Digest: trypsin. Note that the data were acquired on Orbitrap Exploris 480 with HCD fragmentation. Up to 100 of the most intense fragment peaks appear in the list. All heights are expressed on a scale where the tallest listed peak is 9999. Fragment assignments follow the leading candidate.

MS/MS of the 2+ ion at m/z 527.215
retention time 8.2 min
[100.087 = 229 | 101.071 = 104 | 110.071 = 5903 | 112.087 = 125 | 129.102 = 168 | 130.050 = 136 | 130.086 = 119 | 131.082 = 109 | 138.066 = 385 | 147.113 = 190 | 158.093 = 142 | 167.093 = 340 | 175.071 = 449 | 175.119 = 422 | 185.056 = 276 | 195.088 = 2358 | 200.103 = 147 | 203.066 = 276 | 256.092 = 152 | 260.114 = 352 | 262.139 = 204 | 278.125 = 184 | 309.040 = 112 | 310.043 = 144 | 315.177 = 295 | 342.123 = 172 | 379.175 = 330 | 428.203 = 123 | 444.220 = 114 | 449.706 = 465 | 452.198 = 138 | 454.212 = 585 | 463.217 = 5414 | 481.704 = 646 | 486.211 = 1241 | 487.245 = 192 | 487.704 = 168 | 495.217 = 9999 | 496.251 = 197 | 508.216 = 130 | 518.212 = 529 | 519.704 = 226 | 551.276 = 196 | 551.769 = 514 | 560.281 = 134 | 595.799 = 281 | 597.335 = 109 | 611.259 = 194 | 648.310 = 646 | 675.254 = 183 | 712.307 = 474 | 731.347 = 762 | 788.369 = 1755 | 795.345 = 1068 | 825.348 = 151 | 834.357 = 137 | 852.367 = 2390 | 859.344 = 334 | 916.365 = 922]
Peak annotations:
* 175.119 = y1 +R
* 379.175 = y3 +GM[Oxidation]
* 508.216 = y4 +E
* 712.307 = y6 +GF
* 859.344 = y7 +M[Oxidation]
* 916.365 = y8 +G
* 195.088 = b2 +HG
* 342.123 = b3 +M[Oxidation]
* 675.254 = b6 +GFE
* 158.093 = y1-17
* 315.177 = y3-64
* 444.220 = y4-64
* 648.310 = y6-64
* 795.345 = y7-64
* 852.367 = y8-64
* 278.125 = b3-64
* 611.259 = b6-64
* 167.093 = a2
* 495.217 = parent-64^2
* 518.212 = parent-18^2
* 110.071 = immonium H
* 112.087 = immonium R-17
Rank 1: HGM[Oxidation]GFEGM[Oxidation]R
Confidence in the match: very strong, 99%
Other candidates: nothing close
Modified residues: oxidation on M3 and oxidation on M8
Observed mass: 1052.415 Da
Order not shown by the fragments: G4-F5, G7-M8